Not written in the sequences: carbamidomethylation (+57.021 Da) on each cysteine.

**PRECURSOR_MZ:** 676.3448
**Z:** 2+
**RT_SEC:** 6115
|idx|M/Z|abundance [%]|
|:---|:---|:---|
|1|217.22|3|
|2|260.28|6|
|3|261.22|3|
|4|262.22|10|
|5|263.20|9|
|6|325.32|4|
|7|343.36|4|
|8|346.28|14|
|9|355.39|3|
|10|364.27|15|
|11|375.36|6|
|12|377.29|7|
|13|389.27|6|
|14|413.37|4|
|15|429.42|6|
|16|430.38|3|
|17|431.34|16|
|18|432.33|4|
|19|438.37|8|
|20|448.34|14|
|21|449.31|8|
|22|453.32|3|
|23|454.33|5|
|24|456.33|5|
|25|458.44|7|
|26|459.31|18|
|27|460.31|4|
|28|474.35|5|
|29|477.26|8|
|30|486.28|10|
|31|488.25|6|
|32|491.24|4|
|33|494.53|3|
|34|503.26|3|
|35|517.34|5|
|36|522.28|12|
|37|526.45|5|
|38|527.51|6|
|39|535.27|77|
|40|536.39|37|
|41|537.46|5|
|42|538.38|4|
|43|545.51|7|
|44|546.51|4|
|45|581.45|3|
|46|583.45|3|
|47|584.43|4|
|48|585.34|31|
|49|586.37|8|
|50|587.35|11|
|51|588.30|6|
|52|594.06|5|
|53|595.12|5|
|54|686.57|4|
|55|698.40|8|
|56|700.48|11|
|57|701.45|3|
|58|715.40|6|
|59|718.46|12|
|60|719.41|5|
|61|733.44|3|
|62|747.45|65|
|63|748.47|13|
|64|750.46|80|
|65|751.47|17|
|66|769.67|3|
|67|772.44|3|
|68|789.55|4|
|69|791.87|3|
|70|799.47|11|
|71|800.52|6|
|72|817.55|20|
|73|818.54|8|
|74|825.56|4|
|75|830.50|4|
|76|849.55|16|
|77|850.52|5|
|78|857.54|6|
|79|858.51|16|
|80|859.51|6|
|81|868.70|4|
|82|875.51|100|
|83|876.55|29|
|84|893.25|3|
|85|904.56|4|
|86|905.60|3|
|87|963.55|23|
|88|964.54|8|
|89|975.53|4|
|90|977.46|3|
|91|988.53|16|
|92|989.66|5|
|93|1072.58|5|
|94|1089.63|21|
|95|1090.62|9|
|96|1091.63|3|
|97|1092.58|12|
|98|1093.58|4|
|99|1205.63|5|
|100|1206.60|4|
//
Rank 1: FDTIQIVSADDK [very likely, 90%]
Error: +6.2 ppm | Intensity explained: 52% | Observed mass: 1350.675 Da
Ion assignments: 262.22 -> y2, 263.20 -> b2, 346.28 -> b3-H2O, 364.27 -> b3, 377.29 -> y3, 448.34 -> y4, 459.31 -> b4-H2O, 477.26 -> b4, 517.34 -> y5-H2O, 535.27 -> y5, 587.35 -> b5-H2O, 700.48 -> b6-H2O, 718.46 -> b6, 719.41 -> b6 isotope, 747.45 -> y7, 748.47 -> y7 isotope, 789.55 -> a7, 799.47 -> b7-H2O, 817.55 -> b7, 818.54 -> b7 isotope, 857.54 -> y8-H2O, 858.51 -> y8-NH3, 859.51 -> y8-NH3 isotope, 875.51 -> y8, 876.55 -> y8 isotope, 904.56 -> b8, 975.53 -> b9, 988.53 -> y9, 989.66 -> y9 isotope, 1089.63 -> y10, 1090.62 -> b10, 1091.63 -> b10 isotope, 1205.63 -> b11, 1206.60 -> b11 isotope

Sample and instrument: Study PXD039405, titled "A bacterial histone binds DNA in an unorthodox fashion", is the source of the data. Sample details: organism: Bdellovibrio bacteriovorus; material: cells; extract: sucrose gradient top fraction (soluble cytosolic proteins); method: LTQ Orbitrap Velos, CID, 120 min stepped gradient. Proteins were subjected to digestion with trypsin. The peptide ions were fragmented by CID. Expect fragment mass errors of up to 0.5 m/z.